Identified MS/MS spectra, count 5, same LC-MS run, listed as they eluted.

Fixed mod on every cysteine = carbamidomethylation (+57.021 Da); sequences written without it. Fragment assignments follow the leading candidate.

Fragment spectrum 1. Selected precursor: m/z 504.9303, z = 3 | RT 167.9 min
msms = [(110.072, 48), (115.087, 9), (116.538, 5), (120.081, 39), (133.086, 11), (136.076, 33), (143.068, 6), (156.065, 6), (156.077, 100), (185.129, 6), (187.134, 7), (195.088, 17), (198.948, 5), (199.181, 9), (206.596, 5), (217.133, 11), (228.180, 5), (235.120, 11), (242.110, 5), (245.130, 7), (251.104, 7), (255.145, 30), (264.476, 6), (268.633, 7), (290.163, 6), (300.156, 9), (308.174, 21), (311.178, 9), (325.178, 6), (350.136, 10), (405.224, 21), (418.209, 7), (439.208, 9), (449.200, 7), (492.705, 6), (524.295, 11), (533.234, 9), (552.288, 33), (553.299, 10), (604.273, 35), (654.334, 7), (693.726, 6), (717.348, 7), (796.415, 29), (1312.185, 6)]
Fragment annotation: 156.077 y1 | 255.145 y2 | 418.209 y3 | 533.234 y4 | 604.273 y5 | 717.348 y6 | 245.130 b2 | 439.208 b4 | 552.288 b5 | 325.178 b6++ | 796.415 b7 | 217.133 a2 | 524.295 a5 | 185.129 int LA | 195.088 int HG | 235.120 int PH | 300.156 int LAD | 308.174 int HGI | 350.136 int ADY | 405.224 int PHGI | 449.200 int ADYV | 110.072 immonium H | 120.081 immonium F | 136.076 immonium Y
ID: FPHGIPFLADYVH
Confidence in the match: 99%
Close rivals: nothing close

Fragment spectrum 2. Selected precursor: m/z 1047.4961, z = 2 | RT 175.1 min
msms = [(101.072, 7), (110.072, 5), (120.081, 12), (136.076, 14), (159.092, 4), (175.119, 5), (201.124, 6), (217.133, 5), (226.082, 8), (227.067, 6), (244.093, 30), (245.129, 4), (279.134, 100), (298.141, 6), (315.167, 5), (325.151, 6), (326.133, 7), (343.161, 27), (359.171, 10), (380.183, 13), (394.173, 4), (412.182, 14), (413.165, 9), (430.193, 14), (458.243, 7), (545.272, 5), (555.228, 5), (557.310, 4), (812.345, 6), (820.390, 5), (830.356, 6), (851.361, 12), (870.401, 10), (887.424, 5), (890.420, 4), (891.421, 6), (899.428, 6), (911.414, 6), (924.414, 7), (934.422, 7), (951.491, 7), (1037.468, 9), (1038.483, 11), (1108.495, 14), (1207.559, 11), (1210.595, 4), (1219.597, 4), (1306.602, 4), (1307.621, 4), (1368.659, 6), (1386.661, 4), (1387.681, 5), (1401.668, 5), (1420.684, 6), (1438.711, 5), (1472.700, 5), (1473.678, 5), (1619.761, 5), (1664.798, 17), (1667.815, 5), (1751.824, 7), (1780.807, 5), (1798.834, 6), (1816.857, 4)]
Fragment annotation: 279.134 y2 | 380.183 y3 | 851.361 y7 | 1108.495 y9 | 1207.559 y10 | 1306.602 y11 | 1420.684 y12 | 1664.798 y14 | 1751.824 y15 | 244.093 b2 | 343.161 b3 | 430.193 b4 | 887.424 b8 | 226.082 b2-H2O | 227.067 b2-NH3 | 325.151 b3-H2O | 326.133 b3-NH3 | 412.182 b4-H2O | 413.165 b4-NH3 | 870.401 b8-NH3 | 1798.834 b16-NH3 | 899.428 b16-H2O++ | 101.072 a1 | 315.167 a3 | 1038.483 parent-H2O++ | 217.133 int PF-CO | 245.129 int PF | 359.171 int PFN | 458.243 int PFNV | 557.310 int PFNVV | 110.072 immonium H | 120.081 immonium F | 136.076 immonium Y | 159.092 immonium W
ID: QDVSPFNVVAWHGNYTPY
Confidence in the match: 99%
Close rivals: nothing close

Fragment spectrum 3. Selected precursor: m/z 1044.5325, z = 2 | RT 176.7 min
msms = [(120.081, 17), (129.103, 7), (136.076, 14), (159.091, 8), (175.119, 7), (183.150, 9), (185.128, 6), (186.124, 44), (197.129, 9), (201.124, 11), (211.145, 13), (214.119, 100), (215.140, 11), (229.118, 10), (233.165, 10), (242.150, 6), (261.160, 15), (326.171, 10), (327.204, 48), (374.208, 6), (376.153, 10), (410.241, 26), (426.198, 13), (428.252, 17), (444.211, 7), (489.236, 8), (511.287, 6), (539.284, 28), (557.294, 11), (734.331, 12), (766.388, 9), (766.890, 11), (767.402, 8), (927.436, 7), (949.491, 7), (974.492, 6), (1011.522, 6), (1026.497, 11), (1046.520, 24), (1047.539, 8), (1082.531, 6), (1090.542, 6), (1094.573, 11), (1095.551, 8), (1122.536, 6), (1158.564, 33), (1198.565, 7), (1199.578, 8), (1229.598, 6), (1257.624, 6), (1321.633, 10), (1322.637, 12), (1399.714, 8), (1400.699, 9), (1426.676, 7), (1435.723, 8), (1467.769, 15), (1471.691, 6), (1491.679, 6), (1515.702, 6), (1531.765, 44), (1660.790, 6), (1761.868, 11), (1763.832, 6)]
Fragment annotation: 734.331 y6 | 1158.564 y10 | 1321.633 y11 | 1531.765 y13 | 766.388 y13++ | 1761.868 y15 | 214.119 b2 | 327.204 b3 | 428.252 b4 | 557.294 b5 | 1094.573 y10-CH4SO | 1257.624 y11-CH4SO | 1467.769 y13-CH4SO | 410.241 b4-H2O | 539.284 b5-H2O | 186.124 a2 | 183.150 int PI-CO | 197.129 int IT-H2O | 201.124 int EV-CO | 211.145 int PI | 215.140 int IT | 229.118 int EV | 326.171 int PEV | 374.208 int PIY | 489.236 int YPEV | 120.081 immonium F | 136.076 immonium Y | 766.890 y13++ isotope | 1322.637 y11 isotope
ID: NVITEPIYPEVVHM(ox)FAVN
Confidence in the match: 90%
Close rivals: nothing close

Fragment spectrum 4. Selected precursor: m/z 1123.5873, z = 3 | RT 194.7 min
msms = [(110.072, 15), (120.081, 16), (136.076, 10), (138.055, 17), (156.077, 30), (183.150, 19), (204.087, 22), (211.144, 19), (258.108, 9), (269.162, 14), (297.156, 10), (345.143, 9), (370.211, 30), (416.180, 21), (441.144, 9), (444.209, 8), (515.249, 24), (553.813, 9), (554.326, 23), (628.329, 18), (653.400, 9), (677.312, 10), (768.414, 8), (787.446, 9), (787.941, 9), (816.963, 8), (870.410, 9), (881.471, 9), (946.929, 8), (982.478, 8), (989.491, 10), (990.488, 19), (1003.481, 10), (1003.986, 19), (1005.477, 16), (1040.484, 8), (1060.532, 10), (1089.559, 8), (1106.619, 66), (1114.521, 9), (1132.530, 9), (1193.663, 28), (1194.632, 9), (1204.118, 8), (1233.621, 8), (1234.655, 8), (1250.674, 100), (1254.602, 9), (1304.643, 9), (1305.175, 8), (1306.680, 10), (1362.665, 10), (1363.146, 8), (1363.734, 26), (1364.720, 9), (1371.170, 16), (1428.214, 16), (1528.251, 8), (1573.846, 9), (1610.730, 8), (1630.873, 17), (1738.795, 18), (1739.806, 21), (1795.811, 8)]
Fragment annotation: 156.077 y1 | 269.162 y2 | 370.211 y3 | 554.326 y5 | 653.400 y6 | 768.414 y7 | 1106.619 y10 | 553.813 y10++ | 1193.663 y11 | 1250.674 y12 | 1363.734 y13 | 787.446 y15++ | 1306.680 y25++ | 444.209 b4 | 515.249 b5 | 628.329 b6 | 1610.730 b15 | 1738.795 b16 | 1795.811 b17 | 946.929 b18++ | 1003.481 b19++ | 1362.665 y26-NH3++ | 297.156 b3-H2O | 183.150 int PL-CO | 211.144 int PL | 258.108 int QE | 345.143 int SQE | 416.180 int SQEA | 110.072 immonium H | 787.941 y15++ isotope | 1003.986 b19++ isotope | 1739.806 b16 isotope
ID: VSQEAIEN(deam)GIHSACLQGPLLGSPIQDVAITLH
Confidence in the match: 95%
Close rivals: VSQEAIENGIHSACLQ(deam)GPLLGSPIQDVAITLH (prob. 5%)
These differ only in where the modification sits.

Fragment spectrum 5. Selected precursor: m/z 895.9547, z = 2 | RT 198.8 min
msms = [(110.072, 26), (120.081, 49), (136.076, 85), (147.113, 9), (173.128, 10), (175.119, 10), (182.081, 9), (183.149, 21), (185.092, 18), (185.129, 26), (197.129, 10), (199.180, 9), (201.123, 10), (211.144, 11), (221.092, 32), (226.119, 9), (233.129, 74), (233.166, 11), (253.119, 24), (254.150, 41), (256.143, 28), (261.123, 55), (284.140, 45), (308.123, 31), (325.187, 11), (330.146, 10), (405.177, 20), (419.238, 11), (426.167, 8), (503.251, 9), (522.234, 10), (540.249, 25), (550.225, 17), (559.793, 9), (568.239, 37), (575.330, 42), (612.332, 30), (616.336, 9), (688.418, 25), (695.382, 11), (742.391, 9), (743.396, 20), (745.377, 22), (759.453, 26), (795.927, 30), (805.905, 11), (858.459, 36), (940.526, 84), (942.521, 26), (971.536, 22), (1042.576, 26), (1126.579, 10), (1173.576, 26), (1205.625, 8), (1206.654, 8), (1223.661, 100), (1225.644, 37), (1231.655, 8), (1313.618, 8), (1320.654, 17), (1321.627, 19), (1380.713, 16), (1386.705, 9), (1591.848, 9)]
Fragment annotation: 182.081 y1 | 253.119 y2 | 940.526 y8 | 1223.661 y10 | 612.332 y10++ | 742.391 y12++ | 221.092 b2 | 308.123 b3 | 405.177 b4 | 568.239 b5 | 805.905 y14-NH3++ | 550.225 b5-H2O | 540.249 a5 | 325.187 int PLN | 575.330 int PLNHI | 688.418 int PLNHIL | 745.377 int PWPLNH | 110.072 immonium H | 136.076 immonium Y
ID: YGSPYPWPLNHILAY
Confidence in the match: 99%
Close rivals: nothing close

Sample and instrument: This sample is of Homo sapiens origin. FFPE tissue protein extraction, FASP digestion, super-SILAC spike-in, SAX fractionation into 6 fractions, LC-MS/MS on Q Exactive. The sample: material: FFPE prostate tissue; extract: whole cell protein extract; method: super-SILAC spike-in, SAX fractionation, Q Exactive. The fragments were produced by HCD.